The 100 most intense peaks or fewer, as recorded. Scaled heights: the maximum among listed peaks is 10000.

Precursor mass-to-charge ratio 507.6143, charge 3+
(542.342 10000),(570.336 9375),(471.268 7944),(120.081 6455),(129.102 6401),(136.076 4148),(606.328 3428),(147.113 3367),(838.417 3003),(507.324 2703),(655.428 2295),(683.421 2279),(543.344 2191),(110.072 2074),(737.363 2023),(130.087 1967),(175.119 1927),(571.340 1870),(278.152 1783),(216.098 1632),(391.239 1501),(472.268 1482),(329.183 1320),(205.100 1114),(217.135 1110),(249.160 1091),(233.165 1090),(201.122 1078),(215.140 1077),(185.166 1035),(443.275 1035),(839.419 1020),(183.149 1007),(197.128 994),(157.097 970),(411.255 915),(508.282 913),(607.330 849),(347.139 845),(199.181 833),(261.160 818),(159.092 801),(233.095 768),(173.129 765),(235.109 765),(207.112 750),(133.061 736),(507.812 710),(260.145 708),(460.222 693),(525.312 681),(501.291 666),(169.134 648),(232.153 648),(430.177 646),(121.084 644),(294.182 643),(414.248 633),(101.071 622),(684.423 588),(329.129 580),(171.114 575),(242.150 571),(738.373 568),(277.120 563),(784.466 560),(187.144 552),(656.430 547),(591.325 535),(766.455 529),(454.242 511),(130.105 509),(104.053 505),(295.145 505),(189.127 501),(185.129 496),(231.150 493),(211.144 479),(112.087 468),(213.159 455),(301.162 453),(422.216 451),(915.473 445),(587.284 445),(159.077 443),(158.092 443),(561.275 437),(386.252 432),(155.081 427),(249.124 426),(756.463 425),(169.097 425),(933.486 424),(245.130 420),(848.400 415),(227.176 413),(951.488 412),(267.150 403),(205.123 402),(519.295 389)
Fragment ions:
  147.113 y1 +K
  278.152 y2 +M
  391.239 y3 +L
  519.295 y4 +Q
  606.328 y5 +S
  737.363 y6 +M
  838.417 y7 +T
  301.162 b3 +RGS
  414.248 b4 +L
  471.268 b5 +G
  570.336 b6 +V
  683.421 b7 +L
  784.466 b8 +T
  129.102 y1-H2O
  130.087 y1-NH3
  933.486 y8-H2O
  454.242 b5-NH3
  766.455 b8-H2O
  386.252 a4
  443.275 a5
  542.342 a6
  655.428 a7
  329.129 int. MSQ-H2O
  329.183 int. SQL
  347.139 int. MSQ
  460.222 int. MSQL
  101.071 imm. Q
  104.053 imm. M
  112.087 imm. R-NH3
  130.105 y1-H2O M+1
  472.268 b5 M+1
  543.344 a6 M+1
  571.340 b6 M+1
  607.330 y5 M+1
  656.430 a7 M+1
  684.423 b7 M+1
  738.373 y6 M+1
  839.419 y7 M+1
Suggested sequence: RGSLGVLTMSQLMK - 0.99
Modifications: none; Elemental formula: C64H117N19O19S2; Precursor error: -0.3 ppm; Intensity explained: 57%; Backbone bonds with an ion: 11 of 13

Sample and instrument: Sample details: run type: standard. Peptide fragmentation: HCD. Sample: chemically synthesised peptides.